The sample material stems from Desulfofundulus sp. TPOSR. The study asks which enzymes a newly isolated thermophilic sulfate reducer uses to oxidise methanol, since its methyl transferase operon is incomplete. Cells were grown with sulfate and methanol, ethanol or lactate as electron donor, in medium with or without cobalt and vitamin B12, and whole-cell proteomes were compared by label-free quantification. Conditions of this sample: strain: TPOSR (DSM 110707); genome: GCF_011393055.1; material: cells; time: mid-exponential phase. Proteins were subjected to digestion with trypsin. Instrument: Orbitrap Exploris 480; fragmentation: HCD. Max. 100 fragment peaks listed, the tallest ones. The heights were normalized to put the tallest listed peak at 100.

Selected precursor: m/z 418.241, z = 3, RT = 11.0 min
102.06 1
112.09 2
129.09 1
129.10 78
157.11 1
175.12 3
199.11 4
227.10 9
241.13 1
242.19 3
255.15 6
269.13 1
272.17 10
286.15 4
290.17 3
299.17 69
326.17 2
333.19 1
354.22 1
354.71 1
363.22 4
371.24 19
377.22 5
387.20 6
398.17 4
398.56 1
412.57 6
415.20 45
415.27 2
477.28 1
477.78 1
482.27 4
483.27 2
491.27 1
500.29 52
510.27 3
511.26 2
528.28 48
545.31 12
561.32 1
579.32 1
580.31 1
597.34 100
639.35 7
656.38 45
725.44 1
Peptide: REELKPEVPR [0.99]
Elemental formula: C54H93N17O17 | Theoretical neutral mass: 1251.6935 Da | Termini: one end was not made by the enzyme | Order not shown by the fragments: R1-E2
Peak assignments: 102.06 (immonium E), 112.09 (immonium R-NH3), 157.11 (y1-H2O), 175.12 (y1), 199.11 (internal PE-CO), 227.10 (internal PE), 242.19 (internal LK), 255.15 (y2-NH3), 269.13 (b2-NH3), 272.17 (y2), 286.15 (b2), 290.17 (y5-H2O++), 299.17 (y5++), 326.17 (internal PEV), 354.22 (y3-NH3), 354.71 (y6-NH3++), 363.22 (y6++), 371.24 (y3), 377.22 (b6++), 387.20 (a3), 398.17 (b3-NH3), 412.57 (p-NH3+++), 415.20 (b3), 482.27 (y4-H2O), 491.27 (b8++), 500.29 (y4), 510.27 (b4-H2O), 528.28 (b4), 579.32 (y5-H2O), 580.31 (y5-NH3), 597.34 (y5), 639.35 (b5-NH3), 656.38 (b5), 725.44 (y6)